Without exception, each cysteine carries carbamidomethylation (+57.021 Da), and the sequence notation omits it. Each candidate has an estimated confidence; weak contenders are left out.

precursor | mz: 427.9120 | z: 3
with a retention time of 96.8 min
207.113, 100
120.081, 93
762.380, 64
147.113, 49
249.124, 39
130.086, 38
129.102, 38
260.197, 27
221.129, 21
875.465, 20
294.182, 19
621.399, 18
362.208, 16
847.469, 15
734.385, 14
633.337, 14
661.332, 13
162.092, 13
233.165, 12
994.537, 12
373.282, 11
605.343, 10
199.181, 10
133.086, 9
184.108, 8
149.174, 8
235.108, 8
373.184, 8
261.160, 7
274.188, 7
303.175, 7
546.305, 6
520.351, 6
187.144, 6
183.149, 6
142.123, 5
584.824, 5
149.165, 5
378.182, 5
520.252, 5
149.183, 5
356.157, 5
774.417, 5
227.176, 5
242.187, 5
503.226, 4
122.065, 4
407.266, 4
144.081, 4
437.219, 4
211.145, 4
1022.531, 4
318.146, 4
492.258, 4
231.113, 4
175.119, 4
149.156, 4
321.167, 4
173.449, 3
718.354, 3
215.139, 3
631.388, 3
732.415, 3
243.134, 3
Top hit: ITDRFEILFK
ID confidence: possible
Not ruled out: ITDRFIELFK [unlikely]
Two adjacent residues could be the other way round.
Observed mass: 1280.714 Da
Matched peaks (top candidate): {"imm(F)": 120.081, "b6": 762.380, "y1": 147.113, "y1-NH3": 130.086, "y1-H2O": 129.102, "b7": 875.465, "y2": 294.182, "a7": 847.469, "a6": 734.385, "b5": 633.337, "a5": 605.343, "b6-NH3 2+": 373.184, "int. RFEI": 546.305, "y4": 520.351, "a2": 187.144, "y9 2+": 584.824, "int. TDRF": 520.252, "y3": 407.266, "b2": 215.139, "y5-H2O": 631.388}

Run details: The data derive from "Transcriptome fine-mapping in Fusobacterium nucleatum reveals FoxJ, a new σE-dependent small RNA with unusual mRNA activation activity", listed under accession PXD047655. The sample analysed here came from Fusobacterium nucleatum subsp. nucleatum ATCC 23726. Conditions of this sample: strain: ATCC 23726; material: cells; genome: NZ_CP028109.1. The protein sample was treated with trypsin for digestion. Data were collected with HCD fragmentation on Orbitrap Fusion.